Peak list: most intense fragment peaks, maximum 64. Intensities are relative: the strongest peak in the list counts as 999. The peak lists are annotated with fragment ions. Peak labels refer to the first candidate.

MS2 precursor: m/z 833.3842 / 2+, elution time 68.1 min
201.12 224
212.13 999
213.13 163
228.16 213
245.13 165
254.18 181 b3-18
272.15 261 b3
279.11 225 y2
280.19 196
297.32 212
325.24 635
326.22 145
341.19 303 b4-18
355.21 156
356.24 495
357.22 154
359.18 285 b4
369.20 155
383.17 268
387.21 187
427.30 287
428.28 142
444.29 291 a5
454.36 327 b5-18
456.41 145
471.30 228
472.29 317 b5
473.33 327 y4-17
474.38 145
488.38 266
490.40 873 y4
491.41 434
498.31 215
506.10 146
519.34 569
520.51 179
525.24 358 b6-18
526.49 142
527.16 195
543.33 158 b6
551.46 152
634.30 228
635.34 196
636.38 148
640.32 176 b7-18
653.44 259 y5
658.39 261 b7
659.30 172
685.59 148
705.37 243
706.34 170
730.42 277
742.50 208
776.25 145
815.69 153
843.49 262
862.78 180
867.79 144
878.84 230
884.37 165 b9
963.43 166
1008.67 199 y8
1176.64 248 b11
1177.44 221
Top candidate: AAESLADPEEYPNLF
Chance of being right: 0.99
Next best: none
Elemental formula: C75H108N16O27; Share of listed intensity explained: 32%; Bonds covered: 9 of 14; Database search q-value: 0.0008; Observed mass: 1664.754 Da; Peptide ends: one end was not made by the enzyme; Order not fixed by the main ion series: A1-E3, P8-E9, P12-N13, L14-F15

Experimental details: Sample species: Arabidopsis thaliana. Sample conditions: genotype: DCS4 overexpression (Flag tag); treatment: immunoprecipitation bait DCS4 (Flag tag). Proteolytic enzyme: trypsin. MS instrument: Orbitrap Fusion | fragmentation: HCD. Fragment m/z values are accurate only to about 0.5.